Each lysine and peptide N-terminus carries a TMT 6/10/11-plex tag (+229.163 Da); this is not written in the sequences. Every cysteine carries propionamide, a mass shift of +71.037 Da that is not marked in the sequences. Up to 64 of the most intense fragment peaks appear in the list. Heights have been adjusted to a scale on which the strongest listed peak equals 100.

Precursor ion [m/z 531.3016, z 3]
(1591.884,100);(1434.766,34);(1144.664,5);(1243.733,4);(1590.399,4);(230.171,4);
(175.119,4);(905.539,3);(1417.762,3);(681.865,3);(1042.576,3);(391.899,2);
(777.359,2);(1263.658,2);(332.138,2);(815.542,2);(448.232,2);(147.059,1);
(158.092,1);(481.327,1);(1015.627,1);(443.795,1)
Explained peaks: 175.12 (y1 +R), 448.23 (y3 +VC), 777.36 (y6 +AEE), 1263.66 (y8 +KE), 815.54 (b3 +VKE), 443.80 (b4(2+) +A), 1015.63 (b5 +E), 1144.66 (b6 +E), 1243.73 (b7 +V), 158.09 (y1-17), 332.14 (y2-17), 1591.88 (precursor), 230.17 (whole tag)
Best candidate: VKEAEEVCR, high, 99%
Modified residues: only the fixed ones
Calculated mass: 1590.8805 Da
Error: +1.5 ppm
Matched intensity: 71%
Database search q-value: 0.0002
Protein match: Formin-2 (Fmn2, Q9JL04)

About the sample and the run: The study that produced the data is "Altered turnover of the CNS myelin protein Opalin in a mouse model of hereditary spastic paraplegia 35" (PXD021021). The sample was prepared from Mus musculus. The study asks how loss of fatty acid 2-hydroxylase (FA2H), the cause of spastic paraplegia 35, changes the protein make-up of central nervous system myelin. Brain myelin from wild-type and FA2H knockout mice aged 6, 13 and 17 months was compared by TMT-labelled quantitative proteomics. Myelin purified from brain by sucrose gradient; acetone precipitation, DTT reduction, acrylamide alkylation, trypsin digestion, TMTsixplex labelling, OFFGEL fractionation (12 fractions), StageTip desalting; Easy-nLC C18 60 min gradient, Orbitrap Velos HCD top10. The sample: material: brain myelin; mixed conditions: wild type and FA2H knockout at 6, 13 and 17 months. The protease here was trypsin. The experiment used LTQ Orbitrap Velos as its mass spectrometer. Multiply charged fragments may be listed at their singly charged m/z, since the data were charge-deconvoluted.